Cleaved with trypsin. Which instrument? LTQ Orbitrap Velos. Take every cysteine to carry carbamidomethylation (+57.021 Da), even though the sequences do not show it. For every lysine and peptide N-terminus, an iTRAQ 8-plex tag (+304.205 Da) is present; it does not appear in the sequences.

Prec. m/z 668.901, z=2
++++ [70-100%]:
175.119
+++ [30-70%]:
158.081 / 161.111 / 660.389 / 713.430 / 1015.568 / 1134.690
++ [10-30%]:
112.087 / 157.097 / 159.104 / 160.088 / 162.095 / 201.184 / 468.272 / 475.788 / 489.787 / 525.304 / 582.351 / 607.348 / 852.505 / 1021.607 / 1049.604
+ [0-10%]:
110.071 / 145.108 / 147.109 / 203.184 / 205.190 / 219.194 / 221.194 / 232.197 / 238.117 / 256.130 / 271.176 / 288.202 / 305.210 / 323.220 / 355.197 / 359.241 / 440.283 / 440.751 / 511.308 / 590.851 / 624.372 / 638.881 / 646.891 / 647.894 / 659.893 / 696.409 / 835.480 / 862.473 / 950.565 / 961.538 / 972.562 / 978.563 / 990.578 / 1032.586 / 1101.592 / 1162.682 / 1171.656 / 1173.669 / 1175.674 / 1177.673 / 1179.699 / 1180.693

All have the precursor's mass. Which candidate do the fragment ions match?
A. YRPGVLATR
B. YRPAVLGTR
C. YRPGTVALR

C, that is, YRPGTVALR. b and y ions matched in the spectrum: 5 for A, 5 for B and 11 for C.

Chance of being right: 0.99
Assigned peaks: 175.119 -> y1, 660.389 -> p-NH3++, 713.430 -> y7, 1134.690 -> a8, 525.304 -> b7++, 607.348 -> b2-NH3, 468.272 -> b1, 1021.607 -> a7, 1049.604 -> b7, 112.087 -> R-NH3 immonium, 489.787 -> b6++, 852.505 -> y8-NH3, 624.372 -> b2, 950.565 -> a6, 862.473 -> b5-NH3, 1032.586 -> b7-NH3, 696.409 -> y7-NH3, 271.176 -> y2-NH3, 305.210 -> tag ion, 961.538 -> b6-NH3, 256.130 -> internal PGT, 659.893 -> p-H2O++, 238.117 -> internal PGT-H2O, 1162.682 -> b8, 440.283 -> a1, 288.202 -> y2, 355.197 -> internal PGTV, 978.563 -> b6, 359.241 -> y3